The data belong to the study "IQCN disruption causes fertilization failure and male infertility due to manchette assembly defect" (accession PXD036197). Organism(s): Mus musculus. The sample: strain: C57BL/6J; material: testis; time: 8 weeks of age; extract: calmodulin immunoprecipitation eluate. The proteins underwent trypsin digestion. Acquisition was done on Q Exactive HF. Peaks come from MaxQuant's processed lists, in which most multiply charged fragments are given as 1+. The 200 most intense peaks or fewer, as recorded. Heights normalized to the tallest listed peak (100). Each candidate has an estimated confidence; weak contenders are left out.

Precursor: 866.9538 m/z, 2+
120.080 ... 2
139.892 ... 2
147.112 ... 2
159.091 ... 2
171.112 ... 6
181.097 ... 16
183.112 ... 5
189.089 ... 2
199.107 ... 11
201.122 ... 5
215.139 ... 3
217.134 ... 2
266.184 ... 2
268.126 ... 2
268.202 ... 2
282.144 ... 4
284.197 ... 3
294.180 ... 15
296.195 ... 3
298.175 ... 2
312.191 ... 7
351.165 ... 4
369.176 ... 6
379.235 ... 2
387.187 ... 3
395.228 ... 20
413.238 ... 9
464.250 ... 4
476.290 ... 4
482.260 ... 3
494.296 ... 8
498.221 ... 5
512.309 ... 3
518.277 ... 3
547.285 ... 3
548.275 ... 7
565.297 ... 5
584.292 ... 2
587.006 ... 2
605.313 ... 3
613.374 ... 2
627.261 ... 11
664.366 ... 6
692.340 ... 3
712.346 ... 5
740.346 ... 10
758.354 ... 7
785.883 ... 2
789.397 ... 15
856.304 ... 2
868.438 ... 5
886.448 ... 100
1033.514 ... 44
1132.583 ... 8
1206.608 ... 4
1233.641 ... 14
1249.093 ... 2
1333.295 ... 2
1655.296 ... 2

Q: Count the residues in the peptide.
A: The peptide is 16 residues long.

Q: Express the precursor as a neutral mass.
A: Computed: 1731.893 Da. Method: (m/z − 1.00728) × 2.

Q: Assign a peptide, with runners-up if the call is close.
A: STPTLTVFPPSSEELK, 99%

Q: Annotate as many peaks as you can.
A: imm F 120.08; y1+ 147.11; int. TP-CO 171.11; int. TP-H2O 181.10; int. TV-H2O 183.11; b2+ 189.09; int. TP 199.11; int. TV 201.12; int. TL 215.14; b3-H2O+ 268.13; int. PPS 282.14; int. PTL-H2O 294.18; int. PTL 312.19; b4-H2O+ 369.18; b4+ 387.19; int. TPTL 413.24; b5-H2O+ 482.26; int. PTLTV 512.31; y4+ 518.28; y5+ 605.31; int. PPSSEE 627.26; y6+ 692.34; y7+ 789.40; y8+ 886.45; y9+ 1033.51; y10+ 1132.58; y11+ 1233.64

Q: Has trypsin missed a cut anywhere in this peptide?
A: No.